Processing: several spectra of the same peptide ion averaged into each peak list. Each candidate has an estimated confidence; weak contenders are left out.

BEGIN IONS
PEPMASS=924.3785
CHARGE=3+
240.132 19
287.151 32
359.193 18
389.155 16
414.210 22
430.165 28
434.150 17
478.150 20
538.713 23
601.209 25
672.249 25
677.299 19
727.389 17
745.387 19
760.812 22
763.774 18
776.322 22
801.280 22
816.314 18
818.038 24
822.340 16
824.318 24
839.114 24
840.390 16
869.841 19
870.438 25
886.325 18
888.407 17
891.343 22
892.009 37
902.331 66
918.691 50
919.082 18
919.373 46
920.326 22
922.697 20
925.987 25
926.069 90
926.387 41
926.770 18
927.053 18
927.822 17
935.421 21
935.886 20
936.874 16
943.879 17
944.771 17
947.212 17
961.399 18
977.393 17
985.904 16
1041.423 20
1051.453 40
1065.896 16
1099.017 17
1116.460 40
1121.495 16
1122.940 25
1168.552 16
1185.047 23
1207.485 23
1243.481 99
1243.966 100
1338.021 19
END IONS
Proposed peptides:
1) VWAGDGDDEWHC[Carbamidomethyl]VQTLTEANNC[Carbamidomethyl]GH: 90%
Formula: C115H163N35O42S2
Theoretical neutral mass: 2770.1136 Da
Explained intensity: 37%
Bond coverage: 9 of 23
Ions assigned:
414.21  b4
430.17  int WAGD
601.21  y5
672.25  y6
801.28  y7
816.31  b8
869.84  b15-H2O(2+)
891.34  y23(3+)
902.33  y8
918.69  prec-NH3(3+)
926.39  b16-H2O(2+)
977.39  b17-NH3(2+)
985.90  b17(2+)
1041.42  b18-H2O(2+)
1116.46  y10
1243.48  y22(2+)
1243.97  y22(2+) iso1

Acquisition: The sample was taken from Zea mays. Fragmentation | CID.